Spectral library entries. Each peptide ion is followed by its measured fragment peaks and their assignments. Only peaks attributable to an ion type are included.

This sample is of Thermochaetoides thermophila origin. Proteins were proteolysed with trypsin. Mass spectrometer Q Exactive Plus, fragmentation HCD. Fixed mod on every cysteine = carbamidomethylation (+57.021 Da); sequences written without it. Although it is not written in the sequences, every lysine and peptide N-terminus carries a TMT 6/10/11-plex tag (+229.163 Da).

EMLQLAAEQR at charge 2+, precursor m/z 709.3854
• mass 112.086 h 51 assignment Imm-R-NH3
• mass 158.092 h 91 assignment y1-NH3
• mass 175.118 h 370 assignment y1
• mass 230.169 h 388 assignment intact tag
• mass 286.150 h 170 assignment y2-NH3
• mass 303.176 h 999 assignment y2
• mass 331.215 h 142 assignment a1
• mass 359.211 h 489 assignment b1
• mass 373.189 h 39 assignment internal MLQ
• mass 432.219 h 46 assignment y3
• mass 462.258 h 99 assignment a2
• mass 486.232 h 49 assignment y4-NH3
• mass 490.252 h 380 assignment b2
• mass 503.256 h 80 assignment y4
• mass 557.267 h 45 assignment y5-NH3
• mass 574.292 h 171 assignment y5
• mass 575.341 h 43 assignment a3
• mass 603.335 h 372 assignment b3
• mass 687.382 h 201 assignment y6
• mass 700.376 h 143 assignment precursor-H2O++
• mass 700.875 h 253 assignment precursor-NH3++
• mass 703.404 h 75 assignment a4
• mass 731.394 h 848 assignment b4
• mass 798.411 h 47 assignment y7-NH3
• mass 815.434 h 273 assignment y7
• mass 844.478 h 501 assignment b5
• mass 915.514 h 565 assignment b6
• mass 928.519 h 341 assignment y8
• mass 986.552 h 457 assignment b7
• mass 1059.559 h 586 assignment y9
• mass 1115.593 h 610 assignment b8
Estimated confidence: 0.99

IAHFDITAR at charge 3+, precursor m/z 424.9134
• mass 110.071 h 653 assignment Imm-H
• mass 112.087 h 22 assignment Imm-R-NH3
• mass 120.081 h 455 assignment Imm-F
• mass 145.097 h 20 assignment internal TA-CO
• mass 158.092 h 66 assignment y1-NH3
• mass 173.092 h 35 assignment internal TA
• mass 175.119 h 197 assignment y1
• mass 181.108 h 12 assignment internal AH-CO
• mass 201.123 h 36 assignment internal DI-CO
• mass 209.103 h 19 assignment internal AH
• mass 229.117 h 22 assignment internal DI
• mass 229.129 h 53 assignment y2-NH3
• mass 230.170 h 103 assignment intact tag
• mass 235.107 h 23 assignment internal FD-CO
• mass 246.156 h 45 assignment y2
• mass 263.102 h 42 assignment internal FD
• mass 276.178 h 148 assignment b3++
• mass 315.259 h 109 assignment a1
• mass 330.178 h 61 assignment y3-NH3
• mass 343.253 h 316 assignment b1
• mass 347.203 h 155 assignment y3
• mass 349.712 h 13 assignment b4++
• mass 386.296 h 96 assignment a2
• mass 407.226 h 226 assignment b5++
• mass 414.290 h 999 assignment b2
• mass 430.224 h 28 assignment y7++
• mass 442.276 h 18 assignment y4-H2O
• mass 443.257 h 16 assignment y4-NH3
• mass 460.287 h 371 assignment y4
• mass 505.286 h 13 assignment b7-H2O++
• mass 523.355 h 131 assignment a3
• mass 551.349 h 281 assignment b3
• mass 557.303 h 15 assignment y5-H2O
• mass 558.286 h 22 assignment y5-NH3
• mass 575.314 h 450 assignment y5
• mass 722.383 h 252 assignment y6
• mass 813.445 h 19 assignment b5
• mass 859.442 h 13 assignment y7
• mass 930.479 h 12 assignment y8
Estimated confidence: 0.99

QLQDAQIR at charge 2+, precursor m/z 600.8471
• mass 112.087 h 25 assignment Imm-R-NH3
• mass 158.092 h 80 assignment y1-NH3
• mass 175.119 h 405 assignment y1
• mass 200.103 h 29 assignment internal AQ
• mass 230.170 h 339 assignment intact tag
• mass 271.176 h 119 assignment y2-NH3
• mass 288.202 h 36 assignment y2
• mass 315.130 h 30 assignment internal QDA
• mass 330.233 h 113 assignment a1
• mass 358.228 h 302 assignment b1
• mass 416.262 h 22 assignment y3
• mass 443.319 h 28 assignment a2
• mass 471.311 h 161 assignment b2
• mass 487.298 h 938 assignment y4
• mass 585.300 h 23 assignment y5-NH3
• mass 591.844 h 56 assignment precursor-H2O++
• mass 592.336 h 213 assignment precursor-NH3++
• mass 697.370 h 36 assignment b4-NH3
• mass 714.397 h 999 assignment b4
• mass 730.383 h 128 assignment y6
• mass 785.434 h 266 assignment b5
• mass 843.467 h 334 assignment y7
• mass 885.497 h 74 assignment a6
• mass 895.481 h 22 assignment b6-H2O
• mass 896.471 h 28 assignment b6-NH3
• mass 913.493 h 430 assignment b6
• mass 1026.572 h 110 assignment b7
Estimated confidence: 0.99

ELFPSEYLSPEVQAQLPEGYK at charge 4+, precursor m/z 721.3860
• mass 120.081 h 174 assignment Imm-F
• mass 136.075 h 375 assignment Imm-Y
• mass 199.107 h 87 assignment internal PE-CO
• mass 227.102 h 178 assignment internal PE
• mass 228.134 h 45 assignment internal VQ
• mass 230.170 h 140 assignment intact tag
• mass 296.123 h 45 assignment internal PSE-H2O
• mass 314.134 h 78 assignment internal PSE
• mass 326.170 h 88 assignment internal PEV
• mass 328.161 h 48 assignment internal QAQ
• mass 376.275 h 381 assignment y1
• mass 411.731 h 233 assignment y5++
• mass 454.229 h 104 assignment internal PEVQ
• mass 472.295 h 95 assignment b2
• mass 525.265 h 55 assignment internal PEVQA
• mass 539.338 h 66 assignment y2
• mass 596.360 h 310 assignment y3
• mass 619.364 h 407 assignment b3
• mass 653.324 h 101 assignment internal PEVQAQ
• mass 716.411 h 92 assignment b4
• mass 725.402 h 158 assignment y4
• mass 785.439 h 68 assignment b5-H2O
• mass 803.450 h 88 assignment b5
• mass 822.455 h 999 assignment y5
• mass 904.492 h 52 assignment a6
• mass 932.492 h 540 assignment b6
• mass 935.539 h 123 assignment y6
• mass 1063.596 h 40 assignment y7
• mass 1095.554 h 288 assignment b7
• mass 1134.636 h 58 assignment y8
• mass 1208.640 h 96 assignment b8
• mass 1295.670 h 114 assignment b9
Estimated confidence: 0.99